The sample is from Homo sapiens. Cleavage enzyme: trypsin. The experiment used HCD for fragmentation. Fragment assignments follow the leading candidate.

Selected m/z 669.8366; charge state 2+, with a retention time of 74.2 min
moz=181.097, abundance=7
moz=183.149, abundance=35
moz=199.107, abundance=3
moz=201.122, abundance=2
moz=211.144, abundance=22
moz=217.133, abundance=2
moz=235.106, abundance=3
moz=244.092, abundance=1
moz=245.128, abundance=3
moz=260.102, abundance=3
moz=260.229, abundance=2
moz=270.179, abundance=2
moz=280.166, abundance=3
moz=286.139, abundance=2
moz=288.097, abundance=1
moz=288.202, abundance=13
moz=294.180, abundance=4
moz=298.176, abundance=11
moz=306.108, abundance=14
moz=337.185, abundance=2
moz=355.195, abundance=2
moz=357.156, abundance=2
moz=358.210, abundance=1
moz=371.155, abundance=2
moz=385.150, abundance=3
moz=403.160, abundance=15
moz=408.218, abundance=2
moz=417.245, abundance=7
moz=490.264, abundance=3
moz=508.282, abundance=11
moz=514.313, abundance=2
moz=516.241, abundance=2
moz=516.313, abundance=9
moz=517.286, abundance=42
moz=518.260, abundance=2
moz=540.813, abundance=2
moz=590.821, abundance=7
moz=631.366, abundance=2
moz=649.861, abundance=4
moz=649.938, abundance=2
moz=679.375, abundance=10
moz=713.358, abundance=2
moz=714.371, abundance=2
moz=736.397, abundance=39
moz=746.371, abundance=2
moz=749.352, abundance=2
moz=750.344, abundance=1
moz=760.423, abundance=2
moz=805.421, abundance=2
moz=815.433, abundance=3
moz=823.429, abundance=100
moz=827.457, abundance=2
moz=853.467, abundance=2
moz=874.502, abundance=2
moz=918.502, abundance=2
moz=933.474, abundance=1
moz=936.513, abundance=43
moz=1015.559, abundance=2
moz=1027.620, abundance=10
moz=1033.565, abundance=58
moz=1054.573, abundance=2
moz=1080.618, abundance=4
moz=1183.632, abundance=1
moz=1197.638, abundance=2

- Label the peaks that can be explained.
  288.202 -> y2 +LR | 417.245 -> y3 +E | 516.313 -> y4 +V | 679.375 -> y5 +Y | 736.397 -> y6 +G | 823.429 -> y7 +S | 936.513 -> y8 +L | 1033.565 -> y9 +P | 517.286 -> y9^2 | 590.821 -> y10^2 +F | 306.108 -> b2 +[Carbamyl]-DF | 403.160 -> b3 +P | 516.241 -> b4 +L | 805.421 -> y7-18 | 918.502 -> y8-18 | 1015.559 -> y9-18 | 508.282 -> y9-18^2 | 288.097 -> b2-18 | 385.150 -> b3-18 | 183.149 -> int PL-28 | 201.122 -> int LS | 211.144 -> int PL | 217.133 -> int FP-28 | 245.128 -> int FP | 280.166 -> int PLS-18 | 298.176 -> int PLS | 355.195 -> int PLSG | 358.210 -> int FPL | 518.260 -> int PLSGY

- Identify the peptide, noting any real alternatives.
  [Carbamyl]-DFPLSGYVELR
How sure: 99%

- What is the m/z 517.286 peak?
  For m/z 517.286, the assignment is y9^2: the last 9 residues (PLSGYVELR), charge 2+.

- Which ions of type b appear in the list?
  b2, b3 and b4.